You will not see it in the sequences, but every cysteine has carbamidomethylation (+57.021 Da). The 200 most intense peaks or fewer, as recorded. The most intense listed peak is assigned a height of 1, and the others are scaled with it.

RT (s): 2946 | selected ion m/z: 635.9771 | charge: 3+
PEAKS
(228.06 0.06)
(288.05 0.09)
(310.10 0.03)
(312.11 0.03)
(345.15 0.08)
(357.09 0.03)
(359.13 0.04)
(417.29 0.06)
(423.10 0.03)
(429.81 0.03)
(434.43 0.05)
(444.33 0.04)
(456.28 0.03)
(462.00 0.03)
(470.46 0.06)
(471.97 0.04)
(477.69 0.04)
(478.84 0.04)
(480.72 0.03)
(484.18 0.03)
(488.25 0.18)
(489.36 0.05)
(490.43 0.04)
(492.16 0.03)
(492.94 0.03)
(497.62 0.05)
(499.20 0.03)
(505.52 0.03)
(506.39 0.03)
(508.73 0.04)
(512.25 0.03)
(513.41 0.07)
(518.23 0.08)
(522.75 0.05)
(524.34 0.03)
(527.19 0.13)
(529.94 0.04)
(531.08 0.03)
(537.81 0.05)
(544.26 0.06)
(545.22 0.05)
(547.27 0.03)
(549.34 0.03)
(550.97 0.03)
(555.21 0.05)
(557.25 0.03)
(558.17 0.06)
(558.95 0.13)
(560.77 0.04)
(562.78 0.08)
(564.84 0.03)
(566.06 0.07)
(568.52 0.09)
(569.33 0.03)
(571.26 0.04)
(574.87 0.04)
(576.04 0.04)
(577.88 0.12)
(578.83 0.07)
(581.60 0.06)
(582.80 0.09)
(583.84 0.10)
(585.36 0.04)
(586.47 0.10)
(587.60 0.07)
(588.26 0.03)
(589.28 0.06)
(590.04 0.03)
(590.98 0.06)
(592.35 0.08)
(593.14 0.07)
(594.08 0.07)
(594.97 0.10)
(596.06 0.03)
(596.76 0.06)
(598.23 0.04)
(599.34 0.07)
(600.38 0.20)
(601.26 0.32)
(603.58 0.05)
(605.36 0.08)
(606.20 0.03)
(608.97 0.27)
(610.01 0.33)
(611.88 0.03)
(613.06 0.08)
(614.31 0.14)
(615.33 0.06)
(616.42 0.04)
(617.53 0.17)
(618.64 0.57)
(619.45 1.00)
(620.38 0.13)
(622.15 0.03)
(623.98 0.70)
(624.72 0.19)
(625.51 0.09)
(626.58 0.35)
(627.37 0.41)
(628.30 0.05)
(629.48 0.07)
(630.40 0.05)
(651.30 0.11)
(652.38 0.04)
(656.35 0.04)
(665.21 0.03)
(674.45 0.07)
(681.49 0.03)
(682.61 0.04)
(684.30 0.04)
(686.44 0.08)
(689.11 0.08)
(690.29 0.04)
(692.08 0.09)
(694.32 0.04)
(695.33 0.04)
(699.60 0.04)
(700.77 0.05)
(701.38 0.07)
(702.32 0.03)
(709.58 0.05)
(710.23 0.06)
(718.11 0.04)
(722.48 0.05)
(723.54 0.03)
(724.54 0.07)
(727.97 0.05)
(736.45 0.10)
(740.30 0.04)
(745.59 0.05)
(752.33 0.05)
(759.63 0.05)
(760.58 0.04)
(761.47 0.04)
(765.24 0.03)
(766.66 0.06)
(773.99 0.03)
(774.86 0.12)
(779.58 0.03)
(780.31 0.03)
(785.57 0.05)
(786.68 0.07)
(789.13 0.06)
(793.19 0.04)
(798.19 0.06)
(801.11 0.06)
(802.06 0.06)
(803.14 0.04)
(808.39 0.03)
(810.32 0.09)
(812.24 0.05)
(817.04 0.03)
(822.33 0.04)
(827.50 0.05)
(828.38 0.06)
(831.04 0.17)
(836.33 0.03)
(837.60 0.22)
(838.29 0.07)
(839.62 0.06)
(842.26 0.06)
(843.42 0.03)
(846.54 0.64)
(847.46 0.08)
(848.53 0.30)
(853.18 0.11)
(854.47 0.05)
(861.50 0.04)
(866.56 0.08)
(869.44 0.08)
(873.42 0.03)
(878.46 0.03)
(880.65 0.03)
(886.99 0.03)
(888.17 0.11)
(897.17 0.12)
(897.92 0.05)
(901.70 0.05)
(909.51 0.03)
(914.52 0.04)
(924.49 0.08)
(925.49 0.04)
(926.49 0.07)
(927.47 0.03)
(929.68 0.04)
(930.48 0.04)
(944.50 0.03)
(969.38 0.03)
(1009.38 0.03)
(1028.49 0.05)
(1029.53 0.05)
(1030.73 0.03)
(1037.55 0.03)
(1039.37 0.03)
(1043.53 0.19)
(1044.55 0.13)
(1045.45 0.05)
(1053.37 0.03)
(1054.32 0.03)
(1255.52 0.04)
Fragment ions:
y2 288.05
y3 417.29
y4 488.25
y5 651.30
y8 924.49
y9 1037.55
y12++ 689.11
y15++ 846.54
y16++ 897.17
b8 869.44
b10++ 527.19
b11++ 577.88
b15++ 810.32
y15-H2O++ 837.60
b10-H2O++ 518.23
b12-H2O++ 619.45
b14-H2O++ 736.45
y4 isotope 489.36
y5 isotope 652.38
y8 isotope 925.49
Rank 1: LTDEASDHIATTYAELR
Certainty: almost certain, 99%
Mods: none; Molecular formula: C81H128N22O31; Theoretical neutral mass: 1904.9116 Da; Matched intensity: 21%; Bond coverage: 11 of 16; Order not shown by the fragments: D3-A5, S6-H8, L16-R17

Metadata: Protein cleavage by trypsin. Fragmentation was done with CID. Fragment tolerance: 0.5 m/z.